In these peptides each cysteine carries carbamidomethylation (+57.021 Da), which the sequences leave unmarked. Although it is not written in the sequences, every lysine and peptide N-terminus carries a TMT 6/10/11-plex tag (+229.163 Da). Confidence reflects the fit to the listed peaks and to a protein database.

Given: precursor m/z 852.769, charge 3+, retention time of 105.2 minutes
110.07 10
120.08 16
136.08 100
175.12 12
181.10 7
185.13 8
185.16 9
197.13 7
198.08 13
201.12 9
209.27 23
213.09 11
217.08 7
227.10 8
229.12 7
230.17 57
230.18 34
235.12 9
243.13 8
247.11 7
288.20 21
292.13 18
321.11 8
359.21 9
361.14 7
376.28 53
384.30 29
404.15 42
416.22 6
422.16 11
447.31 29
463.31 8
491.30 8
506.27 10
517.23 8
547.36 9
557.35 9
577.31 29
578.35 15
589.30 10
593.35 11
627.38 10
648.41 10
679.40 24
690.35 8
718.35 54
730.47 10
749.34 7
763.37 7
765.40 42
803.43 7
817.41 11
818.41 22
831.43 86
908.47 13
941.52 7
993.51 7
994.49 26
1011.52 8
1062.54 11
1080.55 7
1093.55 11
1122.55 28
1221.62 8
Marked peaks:
y1 +K 376.28
y2 +A 447.31
y3 +M 578.35
y4 +T 679.40
y6 +ND 908.47
y8 +GQ 1093.55
b1 +E 359.21
b3 +TE 589.30
b4 +E 718.35
b5 +L 831.43
b6 +Y 994.49
b7 +Q 1122.55
b8 +V 1221.62
a4 690.35
a5 803.43
DT internal 217.08
EL internal 243.13
YQ internal 292.13
immonium Y 136.08
tag ion 230.17
Peptide candidates:
1. ETEELYQVIEGQNDTMAK (prob. 0.99)
Molecular formula: C104[13C]8H180N24[15N]2O39S | Cleavages seen: 13 of 17 | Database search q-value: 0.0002 | Source protein: Myomegalin (PDE4DIP, Q5VU43)

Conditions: Species of origin: Homo sapiens. The peptides result from digestion with trypsin. The measurements used Q Exactive HF as the mass spectrometer and HCD for fragmentation.